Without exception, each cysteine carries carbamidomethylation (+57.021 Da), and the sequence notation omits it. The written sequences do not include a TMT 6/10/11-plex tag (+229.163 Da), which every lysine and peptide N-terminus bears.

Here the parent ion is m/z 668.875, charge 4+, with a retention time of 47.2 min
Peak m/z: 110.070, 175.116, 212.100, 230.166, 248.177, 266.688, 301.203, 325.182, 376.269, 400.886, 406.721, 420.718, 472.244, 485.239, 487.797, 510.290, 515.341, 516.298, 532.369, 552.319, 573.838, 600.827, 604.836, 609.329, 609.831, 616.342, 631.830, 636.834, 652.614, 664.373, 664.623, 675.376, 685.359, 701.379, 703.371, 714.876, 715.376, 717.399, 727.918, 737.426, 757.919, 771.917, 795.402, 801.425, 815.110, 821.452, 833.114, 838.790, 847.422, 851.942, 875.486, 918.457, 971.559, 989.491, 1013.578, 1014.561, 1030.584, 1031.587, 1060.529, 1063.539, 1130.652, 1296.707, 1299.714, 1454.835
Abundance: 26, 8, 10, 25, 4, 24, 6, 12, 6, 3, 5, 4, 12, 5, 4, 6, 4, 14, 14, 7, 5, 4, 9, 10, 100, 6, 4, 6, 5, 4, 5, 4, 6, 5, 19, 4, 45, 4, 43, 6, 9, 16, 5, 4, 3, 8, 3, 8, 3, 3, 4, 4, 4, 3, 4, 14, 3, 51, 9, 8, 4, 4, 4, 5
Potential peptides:
  AASGTKEDPNLVPSISN[+0.9840]KR	0.99
Mods: deamidation on N17; Explained intensity: 65%; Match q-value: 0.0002; Precursor neutral mass: 2671.471 Da
Peak labels: 609.831 is b8²⁺, 1031.587 is y7, 715.376 is b10²⁺, 727.918 is y11²⁺, 230.166 is cleaved tag, 266.688 is y2²⁺, 703.371 is TKED internal, 771.917 is b11²⁺, 532.369 is y2, 1014.561 is y7-NH3, 325.182 is PNL internal, 212.100 is PN internal, 175.116 is y1, 821.452 is b12²⁺, 552.319 is b7²⁺, 301.203 is b1, 1454.835 is y11, 664.623 is precursor-NH3⁴⁺, 515.341 is y2-NH3, 600.827 is b8-H2O²⁺, 487.797 is b6²⁺, 1130.652 is y8, 717.399 is y4-NH3, 1013.578 is y7-H2O, 664.373 is precursor-H2O⁴⁺

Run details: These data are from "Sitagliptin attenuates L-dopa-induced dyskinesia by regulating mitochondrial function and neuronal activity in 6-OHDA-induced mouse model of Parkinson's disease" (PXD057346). The specimen is from Mus musculus. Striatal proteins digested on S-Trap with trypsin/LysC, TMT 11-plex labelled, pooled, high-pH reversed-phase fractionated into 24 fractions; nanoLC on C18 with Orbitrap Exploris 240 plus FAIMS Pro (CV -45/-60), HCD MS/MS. Sample conditions: run type: fraction series; material: striatum; mixed conditions: vehicle + L-dopa and sitagliptin + L-dopa; fraction: fraction 01. Enzymatic digestion was performed using trypsin. Spectra were recorded on Orbitrap Exploris 240 using HCD fragmentation.